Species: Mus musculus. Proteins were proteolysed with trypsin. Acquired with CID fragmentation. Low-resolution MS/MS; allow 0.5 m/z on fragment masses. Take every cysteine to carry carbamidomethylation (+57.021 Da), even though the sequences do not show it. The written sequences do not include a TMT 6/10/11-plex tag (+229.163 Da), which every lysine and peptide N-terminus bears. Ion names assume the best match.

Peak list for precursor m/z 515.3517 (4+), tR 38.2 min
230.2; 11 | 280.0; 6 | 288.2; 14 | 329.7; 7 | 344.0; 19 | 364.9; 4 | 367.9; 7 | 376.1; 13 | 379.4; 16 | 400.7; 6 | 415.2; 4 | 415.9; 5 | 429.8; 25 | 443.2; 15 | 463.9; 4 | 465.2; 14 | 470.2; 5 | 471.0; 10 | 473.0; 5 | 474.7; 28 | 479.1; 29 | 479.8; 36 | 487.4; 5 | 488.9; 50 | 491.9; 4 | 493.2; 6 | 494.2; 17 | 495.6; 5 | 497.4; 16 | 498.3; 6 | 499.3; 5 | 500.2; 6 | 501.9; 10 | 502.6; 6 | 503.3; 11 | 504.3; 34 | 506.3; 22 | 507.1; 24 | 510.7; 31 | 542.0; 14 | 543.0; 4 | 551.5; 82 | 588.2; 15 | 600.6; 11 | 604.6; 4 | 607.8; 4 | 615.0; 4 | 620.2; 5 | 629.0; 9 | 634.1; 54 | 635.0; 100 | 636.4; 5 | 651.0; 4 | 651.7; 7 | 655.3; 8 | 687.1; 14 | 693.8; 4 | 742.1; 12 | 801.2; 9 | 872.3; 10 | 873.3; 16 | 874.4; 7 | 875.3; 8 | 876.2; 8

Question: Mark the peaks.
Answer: y1 (376.1), y5^2+ (503.3), y6^2+ (551.5), y8^2+ (651.7), y9^2+ (687.1), b2^2+ (344.0), b3^2+ (379.4), b4^2+ (429.8), b5^2+ (479.8), p-H2O^4+ (510.7)

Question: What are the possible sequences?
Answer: {"KVATVPGTLKK": 0.95}

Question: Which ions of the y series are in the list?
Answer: y1, y5, y6, y8 and y9.